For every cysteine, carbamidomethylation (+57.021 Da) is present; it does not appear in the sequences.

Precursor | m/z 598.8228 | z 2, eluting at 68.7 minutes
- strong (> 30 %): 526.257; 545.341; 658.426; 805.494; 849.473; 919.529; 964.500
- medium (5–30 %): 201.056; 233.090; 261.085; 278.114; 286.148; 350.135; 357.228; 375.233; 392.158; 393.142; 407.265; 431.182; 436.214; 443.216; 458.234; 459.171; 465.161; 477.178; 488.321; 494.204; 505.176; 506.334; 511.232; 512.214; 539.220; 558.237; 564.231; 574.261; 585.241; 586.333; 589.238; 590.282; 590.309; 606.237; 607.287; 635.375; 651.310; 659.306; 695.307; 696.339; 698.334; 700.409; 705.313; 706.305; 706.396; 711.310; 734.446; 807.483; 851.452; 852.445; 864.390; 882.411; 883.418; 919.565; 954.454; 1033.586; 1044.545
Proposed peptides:
#1 YNNFLGILSR (very high, 99%)
Theoretical neutral mass: 1195.6350 Da | Precursor mass error: -3.3 ppm | Intensity explained: 34% | Bonds covered: 7 of 9 | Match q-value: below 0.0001 | Precursor neutral mass: 1195.631 Da | Residues whose order the peaks leave open: L8-R10
Ion assignments: 375.23 -> y3 | 488.32 -> y4 | 545.34 -> y5 | 658.43 -> y6 | 805.49 -> y7 | 919.53 -> y8 | 1033.59 -> y9 | 278.11 -> b2 | 392.16 -> b3 | 539.22 -> b4 | 357.23 -> y3-H2O | 261.09 -> b2-NH3 | 511.23 -> a4 | 590.31 -> precursor-NH3++

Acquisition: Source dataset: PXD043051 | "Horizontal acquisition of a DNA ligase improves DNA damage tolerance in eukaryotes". organism=Adineta vaga. Sample details: material: whole animal soluble protein extract. The protein sample was treated with trypsin for digestion. Run on timsTOF Pro.